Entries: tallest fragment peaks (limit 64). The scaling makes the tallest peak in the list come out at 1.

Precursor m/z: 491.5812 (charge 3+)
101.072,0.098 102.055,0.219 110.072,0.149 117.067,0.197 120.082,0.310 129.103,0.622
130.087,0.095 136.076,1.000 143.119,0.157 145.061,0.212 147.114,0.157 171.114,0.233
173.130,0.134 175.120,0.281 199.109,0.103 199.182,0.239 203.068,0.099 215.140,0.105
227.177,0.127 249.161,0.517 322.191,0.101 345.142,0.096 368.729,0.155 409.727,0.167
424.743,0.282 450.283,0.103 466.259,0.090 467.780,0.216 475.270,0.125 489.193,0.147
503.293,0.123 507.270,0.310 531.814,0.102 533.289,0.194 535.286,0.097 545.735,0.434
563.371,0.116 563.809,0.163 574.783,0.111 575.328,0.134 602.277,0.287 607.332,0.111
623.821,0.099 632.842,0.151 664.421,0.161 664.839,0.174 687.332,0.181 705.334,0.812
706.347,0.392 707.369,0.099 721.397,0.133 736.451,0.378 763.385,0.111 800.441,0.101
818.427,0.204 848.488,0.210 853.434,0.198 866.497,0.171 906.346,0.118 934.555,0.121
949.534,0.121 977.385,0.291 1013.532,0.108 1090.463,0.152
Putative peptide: GSDSIM(+15.99)W(+15.99)TLKFR (high, 90%)
Mass error: +6.0 ppm
Intensity explained: 28%
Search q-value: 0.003
Source protein: Adenylyl-sulfate reductase (DEACI_0464, A0A8S0Y1R2)
Residues: 82-93
Species: Acididesulfobacillus acetoxydans
Measured neutral mass: 1471.722 Da
Order not fixed by the main ion series: G1-S2
Fragment annotation:
ion	m/z
a2	117.067
F immonium	120.082
b2	145.061
y1	175.120
y2	322.191
y6-H2O(2+)	424.743
y3	450.283
y7-CH4SO(2+)	475.270
y7(2+)	507.270
y8-CH4SO(2+)	531.814
y4	563.371
y8(2+)	563.809
y9-CH4SO(2+)	575.328
y9(2+)	607.332
y10-CH4SO(2+)	632.842
y5	664.421
y10(2+)	664.839
y6-H2O	848.488
y6	866.497
y7-CH4SO	949.534
y7	1013.532

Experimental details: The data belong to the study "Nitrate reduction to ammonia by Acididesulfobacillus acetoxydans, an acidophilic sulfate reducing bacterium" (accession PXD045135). Source organism: Acididesulfobacillus acetoxydans. Experimental condition: strain: DSM 29876; material: cells; medium: anoxic basal medium with glycerol and yeast extract; time: mid-exponential phase; treatment: sulfate as electron acceptor (20 mM sulfate). The digestion used trypsin. Fragmentation: HCD; instrument: Orbitrap Exploris 480.